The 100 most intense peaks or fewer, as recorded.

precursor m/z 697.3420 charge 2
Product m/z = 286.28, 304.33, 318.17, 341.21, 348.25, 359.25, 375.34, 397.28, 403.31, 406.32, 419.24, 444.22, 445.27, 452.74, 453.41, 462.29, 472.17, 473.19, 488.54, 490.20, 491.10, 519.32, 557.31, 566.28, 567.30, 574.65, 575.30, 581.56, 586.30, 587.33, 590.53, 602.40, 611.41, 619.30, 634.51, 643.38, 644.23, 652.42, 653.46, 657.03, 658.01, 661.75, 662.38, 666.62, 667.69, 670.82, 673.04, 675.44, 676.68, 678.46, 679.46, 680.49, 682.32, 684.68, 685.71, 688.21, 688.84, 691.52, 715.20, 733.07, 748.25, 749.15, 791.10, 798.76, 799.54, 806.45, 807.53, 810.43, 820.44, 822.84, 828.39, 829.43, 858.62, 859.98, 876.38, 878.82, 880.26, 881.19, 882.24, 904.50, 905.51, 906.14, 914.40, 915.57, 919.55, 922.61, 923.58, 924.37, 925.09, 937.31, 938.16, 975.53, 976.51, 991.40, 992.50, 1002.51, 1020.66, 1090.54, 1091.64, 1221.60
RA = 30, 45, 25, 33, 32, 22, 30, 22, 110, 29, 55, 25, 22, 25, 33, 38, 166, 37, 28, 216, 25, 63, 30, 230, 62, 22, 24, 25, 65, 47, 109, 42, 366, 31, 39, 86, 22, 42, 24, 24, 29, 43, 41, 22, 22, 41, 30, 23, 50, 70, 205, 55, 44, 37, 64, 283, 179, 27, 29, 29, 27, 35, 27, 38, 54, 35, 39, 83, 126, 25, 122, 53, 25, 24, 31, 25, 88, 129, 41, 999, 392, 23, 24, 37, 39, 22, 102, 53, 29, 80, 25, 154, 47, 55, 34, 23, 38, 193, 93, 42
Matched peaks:
- y3, 403.31
- b4, 419.24
- a5, 462.29
- b5-H2O, 472.17
- b5-H2O iso1, 473.19
- b5, 490.20
- b5 iso1, 491.10
- y4, 566.28
- y4 iso1, 567.30
- y10(2+), 611.41
- y5, 679.46
- y5 iso1, 680.49
- precursor-H2O(2+), 688.21
- y6, 807.53
- b8-H2O, 810.43
- b8, 828.39
- b8 iso1, 829.43
- y7, 904.50
- y7 iso1, 905.51
- y8, 975.53
- y8 iso1, 976.51
- b9, 991.40
- b9 iso1, 992.50
- y9 or b10, 1090.54
- y10, 1221.60
Top hit: ATMDAPQIYVER (high)
Formula: C60H96N16O20S
Calculated monoisotopic mass: 1392.6708 Da
Share of listed intensity explained: 56%
Backbone bonds with an ion: 7 of 11
Residues whose order the peaks leave open: A1-T2, M3-D4, V10-R12

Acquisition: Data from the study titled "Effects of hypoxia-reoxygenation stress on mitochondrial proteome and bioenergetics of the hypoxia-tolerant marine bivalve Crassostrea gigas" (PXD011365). Source organism: Magallana gigas. Experimental condition: material: gill mitochondria; extract: phosphoprotein-enriched mitochondrial proteins. The sample was digested using trypsin. Fragments were measured at unit resolution, so match them within 0.5 m/z.